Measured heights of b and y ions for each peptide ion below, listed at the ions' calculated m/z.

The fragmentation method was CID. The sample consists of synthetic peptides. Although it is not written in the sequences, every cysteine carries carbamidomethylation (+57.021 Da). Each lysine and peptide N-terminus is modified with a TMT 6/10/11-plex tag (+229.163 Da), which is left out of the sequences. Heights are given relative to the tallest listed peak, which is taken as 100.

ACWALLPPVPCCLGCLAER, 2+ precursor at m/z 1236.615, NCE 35
461.238 2% (b2+)
647.317 6% (b3+)
648.313 2% (y5+)
705.335 2% (y6+)
718.354 17% (b4+)
764.857 2% (y13++)
818.419 1% (y7+)
831.438 49% (b5+)
944.523 67% (b6+)
1041.575 1% (b7+)
1138.480 3% (y9+)
1334.601 2% (y11+)
1431.654 3% (y12+)
1528.707 100% (y13+)
1641.791 7% (y14+)
1754.875 2% (y15+)
1825.912 1% (y16+)

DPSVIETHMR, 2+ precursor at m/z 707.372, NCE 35
306.159 2% (y2+)
345.197 61% (b1+)
443.218 3% (y3+)
529.282 4% (b3+)
535.277 1% (y9++)
544.266 31% (y4+)
554.795 11% (b8++)
620.316 9% (b9++)
628.350 16% (b4+)
673.309 6% (y5+)
741.434 10% (b5+)
786.393 9% (y6+)
870.477 27% (b6+)
885.461 4% (y7+)
971.525 11% (b7+)
972.493 8% (y8+)
1069.546 100% (y9+)
1108.584 5% (b8+)
1239.624 7% (b9+)

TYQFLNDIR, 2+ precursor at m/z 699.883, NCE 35
288.203 61% (y2+)
331.218 2% (b1+)
494.281 2% (b2+)
517.273 1% (y4+)
622.340 5% (b3+)
630.357 2% (y5+)
769.408 5% (b4+)
777.425 2% (y6+)
882.492 5% (b5+)
905.484 1% (y7+)
996.535 2% (b6+)
1068.547 4% (y8+)
1111.562 100% (b7+)
1224.646 4% (b8+)

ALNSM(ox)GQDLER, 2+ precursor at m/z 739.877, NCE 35
301.207 22% (b1+)
304.162 3% (y2+)
414.291 19% (b2+)
417.246 100% (y3+)
528.334 22% (b3+)
532.273 10% (y4+)
589.777 1% (y10++)
615.366 14% (b4+)
660.331 3% (y5+)
717.353 22% (y6+)
762.402 13% (b5+)
819.423 5% (b6+)
864.388 5% (y7+)
947.482 10% (b7+)
951.420 10% (y8+)
1062.509 86% (b8+)
1065.463 14% (y9+)
1175.593 8% (b9+)
1178.547 13% (y10+)
1304.635 27% (b10+)

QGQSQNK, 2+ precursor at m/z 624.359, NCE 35
358.229 31% (b1+)
376.276 17% (y1+)
415.250 10% (b2+)
445.748 2% (y6++)
490.319 19% (y2+)
543.309 26% (b3+)
618.377 7% (y3+)
705.409 35% (y4+)
758.399 14% (b5+)
833.468 16% (y5+)
872.442 28% (b6+)
890.489 100% (y6+)

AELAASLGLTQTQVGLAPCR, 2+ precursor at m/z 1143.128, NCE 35
430.250 37% (b2+)
432.202 23% (y3+)
503.239 18% (y4+)
543.334 35% (b3+)
614.371 50% (b4+)
615.817 9% (y11++)
616.324 4% (y5+)
672.359 1% (y12++)
673.345 30% (y6+)
685.408 50% (b5+)
700.869 1% (y13++)
772.440 57% (b6+)
885.524 20% (b7+)
900.472 13% (y8+)
942.546 42% (b8+)
1001.520 24% (y9+)
1055.630 32% (b9+)
1156.677 9% (b10+)
1230.626 50% (y11+)
1284.736 9% (b11+)
1343.710 21% (y12+)
1385.784 7% (b12+)
1400.731 100% (y13+)
1513.842 41% (b13+)
1600.848 50% (y15+)
1612.911 19% (b14+)
1669.932 5% (b15+)
1671.885 36% (y16+)
1742.922 24% (y17+)
1783.016 16% (b16+)
1854.053 24% (b17+)
1856.006 16% (y18+)
1985.048 7% (y19+)

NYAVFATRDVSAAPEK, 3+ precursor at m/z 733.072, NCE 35
301.689 13% (y3++)
344.213 10% (b1+)
376.276 51% (y1+)
416.242 5% (y6++)
505.318 15% (y2+)
507.276 15% (b2+)
523.290 8% (y8++)
576.822 18% (b8++)
578.314 31% (b3+)
601.341 10% (y9++)
602.371 100% (y3+)
634.335 72% (b9++)
651.864 15% (y10++)
673.408 28% (y4+)
677.382 38% (b4+)
683.869 56% (b10++)
687.383 26% (y11++)
727.385 44% (b11++)
744.445 13% (y5+)
760.917 28% (y12++)
762.904 38% (b12++)
798.423 92% (b13++)
810.451 33% (y13++)
824.450 18% (b5+)
831.477 31% (y6+)
845.970 38% (y14++)
846.949 18% (b14++)
895.488 18% (b6+)
911.470 41% (b15++)
927.502 46% (y15++)
930.546 23% (y7+)
996.535 8% (b7+)
1045.573 8% (y8+)
1267.663 5% (b9+)
1366.732 5% (b10+)
1524.801 5% (b12+)
1595.838 8% (b13+)

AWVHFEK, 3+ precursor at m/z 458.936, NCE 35
301.207 2% (b1+)
326.697 7% (y3++)
362.211 100% (b4++)
376.276 25% (y1+)
395.226 28% (y4++)
435.745 22% (b5++)
444.761 2% (y5++)
487.287 13% (b2+)
500.266 15% (b6++)
505.318 54% (y2+)
537.800 1% (y6++)
586.355 65% (b3+)
652.387 74% (y3+)
723.414 11% (b4+)
789.446 2% (y4+)

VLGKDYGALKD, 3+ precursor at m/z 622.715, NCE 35
302.697 1% (y3++)
329.239 11% (b1+)
428.805 5% (b4++)
442.323 6% (b2+)
486.318 53% (b5++)
491.303 6% (y2+)
499.344 2% (b3+)
567.850 10% (b6++)
596.361 11% (b7++)
604.387 5% (y3+)
631.879 9% (b8++)
675.424 5% (y4+)
684.400 2% (y8++)
688.421 9% (b9++)
712.911 21% (y9++)
732.445 9% (y5+)
769.453 42% (y10++)
856.602 100% (b4+)
895.509 29% (y6+)
971.629 3% (b5+)
1010.536 2% (y7+)

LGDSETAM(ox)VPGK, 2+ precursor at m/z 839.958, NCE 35
343.254 5% (b1+)
376.276 10% (y1+)
400.276 3% (b2+)
433.297 3% (y2+)
515.303 66% (b3+)
530.350 100% (y3+)
602.335 5% (b4+)
629.418 13% (y4+)
731.377 15% (b5+)
776.454 6% (y5+)
832.425 3% (b6+)
903.462 16% (b7+)
948.539 8% (y7+)
1050.497 21% (b8+)
1077.581 2% (y8+)
1149.566 43% (b9+)
1164.613 39% (y9+)
1279.640 1% (y10+)
1303.640 2% (b11+)
1336.662 6% (y11+)